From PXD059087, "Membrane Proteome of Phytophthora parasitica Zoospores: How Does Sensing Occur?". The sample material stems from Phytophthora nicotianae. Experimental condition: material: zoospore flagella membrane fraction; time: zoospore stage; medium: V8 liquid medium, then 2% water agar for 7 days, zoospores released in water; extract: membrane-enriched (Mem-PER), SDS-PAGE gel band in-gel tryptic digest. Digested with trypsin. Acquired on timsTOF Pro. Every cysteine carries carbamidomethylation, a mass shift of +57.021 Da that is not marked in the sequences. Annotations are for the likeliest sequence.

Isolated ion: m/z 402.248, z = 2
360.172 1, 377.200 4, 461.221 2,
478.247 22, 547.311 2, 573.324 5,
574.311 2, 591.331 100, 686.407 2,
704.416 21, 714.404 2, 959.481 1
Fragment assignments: 360.17 y3-NH3; 377.20 y3; 461.22 y4-NH3; 478.25 y4; 573.32 y5-H2O; 574.31 y5-NH3; 591.33 y5; 686.41 y6-H2O; 704.42 y6
Peptide candidates:
1. VILTAMR | secure
Chemical formula: C35H66N10O9S
Share of listed intensity explained: 97%
Cleavages seen: 4 of 6
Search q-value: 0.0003